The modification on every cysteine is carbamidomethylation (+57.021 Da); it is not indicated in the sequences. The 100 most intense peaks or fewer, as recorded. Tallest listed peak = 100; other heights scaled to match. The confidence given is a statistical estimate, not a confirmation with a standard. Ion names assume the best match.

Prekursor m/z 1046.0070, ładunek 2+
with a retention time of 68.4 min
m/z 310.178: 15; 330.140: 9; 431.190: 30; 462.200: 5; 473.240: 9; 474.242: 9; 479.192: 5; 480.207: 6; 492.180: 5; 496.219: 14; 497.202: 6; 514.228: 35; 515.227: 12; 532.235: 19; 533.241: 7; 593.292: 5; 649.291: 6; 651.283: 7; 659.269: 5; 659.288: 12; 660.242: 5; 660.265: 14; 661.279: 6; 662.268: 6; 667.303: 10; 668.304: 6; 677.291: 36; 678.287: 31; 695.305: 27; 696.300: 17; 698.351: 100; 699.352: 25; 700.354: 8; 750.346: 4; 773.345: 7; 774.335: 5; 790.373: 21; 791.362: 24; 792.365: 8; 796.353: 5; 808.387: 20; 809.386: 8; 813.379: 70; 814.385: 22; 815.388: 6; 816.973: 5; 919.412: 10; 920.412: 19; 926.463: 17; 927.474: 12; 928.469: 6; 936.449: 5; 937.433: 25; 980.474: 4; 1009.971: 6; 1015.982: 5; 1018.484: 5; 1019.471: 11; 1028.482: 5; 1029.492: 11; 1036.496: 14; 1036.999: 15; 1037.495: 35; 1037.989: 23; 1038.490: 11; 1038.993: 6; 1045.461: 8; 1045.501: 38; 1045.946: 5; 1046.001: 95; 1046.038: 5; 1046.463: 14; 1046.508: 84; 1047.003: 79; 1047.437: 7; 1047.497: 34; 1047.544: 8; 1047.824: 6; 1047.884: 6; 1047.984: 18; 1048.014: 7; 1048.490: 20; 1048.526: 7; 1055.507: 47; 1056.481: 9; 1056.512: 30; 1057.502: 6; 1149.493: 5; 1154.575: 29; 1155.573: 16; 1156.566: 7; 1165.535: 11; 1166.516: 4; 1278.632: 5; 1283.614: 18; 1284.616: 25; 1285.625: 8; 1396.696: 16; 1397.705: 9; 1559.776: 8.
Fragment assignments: 698.351 = y5; 813.379 = y6; 1055.507 = y8; 1056.512 = y8+i; 1154.575 = y9; 1284.616 = y10+i; 699.352 = y5+i; 814.385 = y6+i; 1283.614 = y10; 926.463 = y7; 1396.696 = y11; 1155.573 = y9+i; 310.178 = y2; 927.474 = y7+i; 1397.705 = y11+i; 473.240 = y3; 1285.625 = y10+2i; 700.354 = y5+2i; 1559.776 = y12; 815.388 = y6+2i; 480.207 = internal NTTY; 796.353 = y6-NH3
Candidate: SKNTTYLEVEIDPQYYK (90%)
Monoisotopic mass: 2090.0208 Da; Precursor mass error: -10.2 ppm; Explained intensity: 30%; Bonds covered: 10 of 16; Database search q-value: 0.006; Observed mass: 2089.999 Da; Order taken from the database: S1-T5, P13-Q14, Y16-K17

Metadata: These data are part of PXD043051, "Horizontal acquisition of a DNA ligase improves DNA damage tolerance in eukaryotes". The sample under study is from Adineta vaga. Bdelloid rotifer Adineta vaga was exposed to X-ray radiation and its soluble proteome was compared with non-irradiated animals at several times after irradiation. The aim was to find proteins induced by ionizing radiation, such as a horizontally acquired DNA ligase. Experimental condition: material: whole animal soluble protein extract. enzyme=trypsin. These spectra were measured on timsTOF Pro.